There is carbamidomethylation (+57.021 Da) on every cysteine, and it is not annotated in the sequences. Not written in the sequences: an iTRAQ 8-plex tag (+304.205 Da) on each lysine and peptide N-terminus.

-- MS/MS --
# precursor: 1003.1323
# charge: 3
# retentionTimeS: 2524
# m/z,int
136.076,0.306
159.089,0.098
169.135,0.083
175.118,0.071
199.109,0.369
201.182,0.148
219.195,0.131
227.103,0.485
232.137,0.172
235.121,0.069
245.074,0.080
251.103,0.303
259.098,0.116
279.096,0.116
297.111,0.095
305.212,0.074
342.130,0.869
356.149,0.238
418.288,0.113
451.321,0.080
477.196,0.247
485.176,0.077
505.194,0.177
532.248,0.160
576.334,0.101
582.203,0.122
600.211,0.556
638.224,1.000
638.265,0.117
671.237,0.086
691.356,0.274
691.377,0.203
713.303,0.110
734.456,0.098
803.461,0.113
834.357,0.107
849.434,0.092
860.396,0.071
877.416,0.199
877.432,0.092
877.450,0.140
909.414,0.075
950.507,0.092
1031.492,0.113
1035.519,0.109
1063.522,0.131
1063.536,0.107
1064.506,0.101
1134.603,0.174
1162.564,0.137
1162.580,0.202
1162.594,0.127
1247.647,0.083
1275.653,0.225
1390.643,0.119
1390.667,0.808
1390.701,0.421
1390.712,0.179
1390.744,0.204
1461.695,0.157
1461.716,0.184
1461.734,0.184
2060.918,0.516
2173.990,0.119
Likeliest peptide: RDDGEWVLDAPEEEDIPVPEDYD [very high, 99%]
Calculated mass: 3006.3561 Da | Error: +6.3 ppm | Bonds covered: 12 of 22 | Protein's organism: Arachis hypogaea
Interpreted peaks: y2 +YD at 297.11; y5 +PED at 638.22; y7 +PV at 834.36; b2 +RD at 576.33; b3 +D at 691.38; b5 +GE at 877.43; b6 +W at 1063.52; b7 +V at 1162.58; b8 +L at 1275.65; b9 +D at 1390.70; b10 +A at 1461.73; b15 at 2060.92; b16 +I at 2173.99; y2-H2O at 279.10; b5-NH3 at 860.40; a5 at 849.43; a6 at 1035.52; internal PED at 342.13; internal PEDY at 505.19; internal PEEED at 600.21; internal PEEEDI at 713.30; immonium Y at 136.08; immonium W at 159.09; intact tag at 305.21

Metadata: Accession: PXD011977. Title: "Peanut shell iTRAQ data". Organism: Arachis hypogaea. The sample: run type: fraction series; material: shell; extract: high-pH reversed-phase peptide fraction; itraq channels: mixed treatment conditions. Enzymatic digestion was performed using trypsin. What were the spectra measured on? TripleTOF 5600.